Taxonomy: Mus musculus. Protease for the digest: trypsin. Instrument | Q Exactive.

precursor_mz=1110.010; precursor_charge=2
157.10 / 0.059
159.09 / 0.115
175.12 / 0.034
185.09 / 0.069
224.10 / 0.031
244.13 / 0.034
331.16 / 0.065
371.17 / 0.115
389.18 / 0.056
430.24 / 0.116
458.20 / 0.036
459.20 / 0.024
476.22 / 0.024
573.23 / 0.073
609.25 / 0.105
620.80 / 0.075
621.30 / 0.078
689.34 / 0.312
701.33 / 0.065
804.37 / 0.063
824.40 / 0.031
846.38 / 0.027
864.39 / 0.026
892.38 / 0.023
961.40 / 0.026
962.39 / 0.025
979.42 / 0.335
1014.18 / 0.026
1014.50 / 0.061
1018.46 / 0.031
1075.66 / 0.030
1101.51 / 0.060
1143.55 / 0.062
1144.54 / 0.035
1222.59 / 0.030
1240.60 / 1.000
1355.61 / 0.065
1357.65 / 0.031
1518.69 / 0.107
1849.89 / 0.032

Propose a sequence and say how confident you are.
{"SPWSN(deam)KYDPPLEDGAMPSAR": "99%"}

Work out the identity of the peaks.
157.10 (a2); 159.09 (immonium W); 175.12 (y1); 185.09 (b2); 244.13 (int(N(deam)K)); 331.16 (int(SN(deam)K)); 371.17 (b3); 430.24 (y4); 458.20 (b4); 573.23 (b5); 620.80 (y12^2); 621.30 (y12^2 M+1); 689.34 (y7); 701.33 (b6); 804.37 (y8); 846.38 (b7-H2O); 864.39 (b7); 961.40 (b8-H2O); 962.39 (b8-NH3); 979.42 (b8); 1143.55 (y11); 1222.59 (y12-H2O); 1240.60 (y12); 1518.69 (y14)

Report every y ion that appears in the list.
y1, y4, y7, y8, y11, y12 and y14.

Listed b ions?
b2, b3, b4, b5, b6, b7 and b8.

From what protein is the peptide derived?
F-actin-capping protein subunit beta (Capzb, P47757), residues 73 to 92.